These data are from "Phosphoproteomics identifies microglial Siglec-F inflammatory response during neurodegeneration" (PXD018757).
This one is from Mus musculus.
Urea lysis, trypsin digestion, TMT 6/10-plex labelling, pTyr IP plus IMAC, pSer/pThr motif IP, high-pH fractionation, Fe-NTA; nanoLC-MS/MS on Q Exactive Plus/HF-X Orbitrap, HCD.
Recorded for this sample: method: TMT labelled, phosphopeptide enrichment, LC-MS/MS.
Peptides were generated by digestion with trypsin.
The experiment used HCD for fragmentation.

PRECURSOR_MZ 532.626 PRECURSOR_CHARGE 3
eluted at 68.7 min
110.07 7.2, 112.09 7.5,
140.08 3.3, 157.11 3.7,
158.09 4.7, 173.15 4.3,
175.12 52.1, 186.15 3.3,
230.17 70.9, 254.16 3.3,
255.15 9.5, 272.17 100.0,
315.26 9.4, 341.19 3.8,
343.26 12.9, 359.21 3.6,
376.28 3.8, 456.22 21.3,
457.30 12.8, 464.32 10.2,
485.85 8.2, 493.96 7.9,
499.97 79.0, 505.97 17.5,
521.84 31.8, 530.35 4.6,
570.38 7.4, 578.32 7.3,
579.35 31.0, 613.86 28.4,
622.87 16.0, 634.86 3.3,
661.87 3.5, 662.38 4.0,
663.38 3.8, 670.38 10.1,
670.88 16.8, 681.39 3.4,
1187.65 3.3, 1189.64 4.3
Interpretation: [TMT6plex]-INLK[TMT6plex]DDS[Phospho]PR
Probability correct: 99%
Mods: a TMT 6/10/11-plex tag on the N-terminus, a TMT 6/10/11-plex tag on K4 and phosphorylation on S7
Formula: C60[13C]8H117N16[15N]2O23P
Calculated mass: 1594.8486 Da
Matched intensity: 80%
Bond coverage: 8 of 8
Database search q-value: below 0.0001
Protein's organism: Mus musculus
Observed mass: 1594.856 Da
Peak annotations:
112.09: R-NH3 immonium
157.11: y1-H2O
158.09: y1-NH3
175.12: y1
230.17: intact tag
254.16: y2-H2O
255.15: y2-NH3
272.17: y2
315.26: a1
341.19: y3-H3PO4
343.26: b1
456.22: y4-H3PO4
457.30: b2
464.32: b4++
499.97: precursor-H3PO4+++
521.84: b5++
570.38: b3
578.32: y8-H3PO4++
579.35: b6++
613.86: b7-H3PO4++
662.38: b8-H3PO4++